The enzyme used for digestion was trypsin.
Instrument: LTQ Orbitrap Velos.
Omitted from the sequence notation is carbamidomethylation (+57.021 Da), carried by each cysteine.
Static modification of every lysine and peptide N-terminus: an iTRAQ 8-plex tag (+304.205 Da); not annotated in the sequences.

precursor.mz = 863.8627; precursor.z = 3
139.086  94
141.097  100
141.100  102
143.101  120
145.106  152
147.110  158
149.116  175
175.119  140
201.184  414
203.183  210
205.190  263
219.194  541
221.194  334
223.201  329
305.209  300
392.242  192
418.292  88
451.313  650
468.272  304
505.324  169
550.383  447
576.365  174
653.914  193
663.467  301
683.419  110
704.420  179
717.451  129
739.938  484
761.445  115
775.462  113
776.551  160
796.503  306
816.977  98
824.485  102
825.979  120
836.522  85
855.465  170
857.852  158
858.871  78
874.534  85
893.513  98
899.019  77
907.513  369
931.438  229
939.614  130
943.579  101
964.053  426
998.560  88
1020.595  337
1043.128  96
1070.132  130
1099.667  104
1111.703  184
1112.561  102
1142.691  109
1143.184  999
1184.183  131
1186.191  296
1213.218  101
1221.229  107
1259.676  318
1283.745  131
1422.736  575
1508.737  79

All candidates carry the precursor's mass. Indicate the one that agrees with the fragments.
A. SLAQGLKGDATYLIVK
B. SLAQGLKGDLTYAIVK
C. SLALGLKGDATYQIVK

Choice A, SLAQGLKGDATYLIVK. b and y ions matched: 24 for A, 19 for B and 11 for C.

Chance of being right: 99%
Annotation: y1 (451.313), y2 (550.383), y3 (663.467), y4 (776.551), y5 (939.614), y7 (1111.703), y9 (1283.745), y12^2+ (943.579), y14^2+ (1043.128), y15^2+ (1099.667), b1 (392.242), b2 (505.324), b3 (576.365), b4 (704.420), b5 (761.445), b6 (874.534), b7^2+ (653.914), b9^2+ (739.938), b10^2+ (775.462), b11^2+ (825.979), b12^2+ (907.513), b13^2+ (964.053), b14^2+ (1020.595), b15^2+ (1070.132), b11-H2O^2+ (816.977), precursor-H2O^3+ (857.852), whole tag (305.209)